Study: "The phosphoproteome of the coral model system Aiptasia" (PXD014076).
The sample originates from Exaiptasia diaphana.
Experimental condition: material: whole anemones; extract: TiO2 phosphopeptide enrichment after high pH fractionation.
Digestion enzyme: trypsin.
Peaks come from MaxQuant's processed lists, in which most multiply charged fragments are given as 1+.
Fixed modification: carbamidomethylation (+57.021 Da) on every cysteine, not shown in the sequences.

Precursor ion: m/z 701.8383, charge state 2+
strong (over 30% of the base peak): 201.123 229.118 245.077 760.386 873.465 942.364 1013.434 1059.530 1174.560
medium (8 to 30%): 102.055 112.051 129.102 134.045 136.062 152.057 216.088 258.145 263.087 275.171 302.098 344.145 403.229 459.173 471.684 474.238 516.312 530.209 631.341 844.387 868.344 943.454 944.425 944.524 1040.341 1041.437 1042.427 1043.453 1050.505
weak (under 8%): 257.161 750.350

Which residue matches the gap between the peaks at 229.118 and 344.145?
The gap comes to 115.027. The residue that fits is aspartate (D), residue mass 115.027.

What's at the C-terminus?
Lysine, symbol K.

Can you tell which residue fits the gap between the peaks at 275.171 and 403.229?
The spacing of 128.058 matches glutamine (Q), whose residue mass is 128.059.

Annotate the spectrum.
275.171 → y2
403.229 → y3
516.312 → y4
631.341 → y5
760.386 → y6
873.465 → y7
1059.530 → y9
1174.560 → y10
229.118 → b2
344.145 → b3
459.173 → b4
530.209 → b5
129.102 → y1-H2O
257.161 → y2-H2O
258.145 → y2-NH3
201.123 → a2
245.077 → ED internal
302.098 → DDA internal
102.055 → imm. E

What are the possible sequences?
DLDDALEDLQQK, high, 99%

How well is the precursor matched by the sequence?
m/z calculated: 701.8385. Resulting error: -0.2 ppm.

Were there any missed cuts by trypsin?
Zero missed sites.